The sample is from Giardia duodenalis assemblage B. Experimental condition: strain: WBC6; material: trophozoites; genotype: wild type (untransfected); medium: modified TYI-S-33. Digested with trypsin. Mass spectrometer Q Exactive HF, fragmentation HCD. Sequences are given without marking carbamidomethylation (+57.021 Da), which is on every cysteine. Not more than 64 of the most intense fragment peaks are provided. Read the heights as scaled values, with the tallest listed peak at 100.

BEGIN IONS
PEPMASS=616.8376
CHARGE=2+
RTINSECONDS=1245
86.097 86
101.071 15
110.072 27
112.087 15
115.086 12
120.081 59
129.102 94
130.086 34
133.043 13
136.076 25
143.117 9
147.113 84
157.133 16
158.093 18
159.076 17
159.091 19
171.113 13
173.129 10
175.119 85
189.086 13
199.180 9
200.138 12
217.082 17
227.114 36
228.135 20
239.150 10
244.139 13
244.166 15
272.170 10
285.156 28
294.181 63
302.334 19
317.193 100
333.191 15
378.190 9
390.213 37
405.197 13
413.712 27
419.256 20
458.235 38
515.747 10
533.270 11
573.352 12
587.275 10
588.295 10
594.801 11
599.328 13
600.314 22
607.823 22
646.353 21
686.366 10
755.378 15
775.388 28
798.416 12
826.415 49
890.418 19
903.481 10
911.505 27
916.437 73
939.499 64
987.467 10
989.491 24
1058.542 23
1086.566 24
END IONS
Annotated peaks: 147.113 y(1) +K, 294.181 y(2) +F, 755.378 b(7), 378.190 b(7)^2, 826.415 b(8) +A, 413.712 b(8)^2, 939.499 b(9) +L, 1086.566 b(10) +F, 129.102 y(1)-H2O, 130.086 y(1)-NH3, 239.150 b(2)-NH3, 405.197 b(8)-NH3^2, 798.416 a(8), 911.505 a(9), 86.097 L/I immonium, 101.071 Q immonium, 112.087 R-NH3 immonium, 120.081 F immonium
Best candidate: VRQEAGNALFK
Estimated confidence: 90%
Elemental formula: C54H89N17O16
Calculated mass: 1231.6673 Da
Precursor mass error: -5.4 ppm
Bonds covered: 4 of 10
Protein's organism: Giardia duodenalis
Observed mass: 1231.661 Da
Likely co-fragmented peptide: SRVDELTDAAR [z=2] - 175.119 y(1), 244.139 b(2), 317.193 y(3), 458.235 b(4), 533.270 y(5), 587.275 b(5), 646.353 y(6), 775.388 y(7), 890.418 y(8), 916.437 b(8), 987.467 b(9), 989.491 y(9)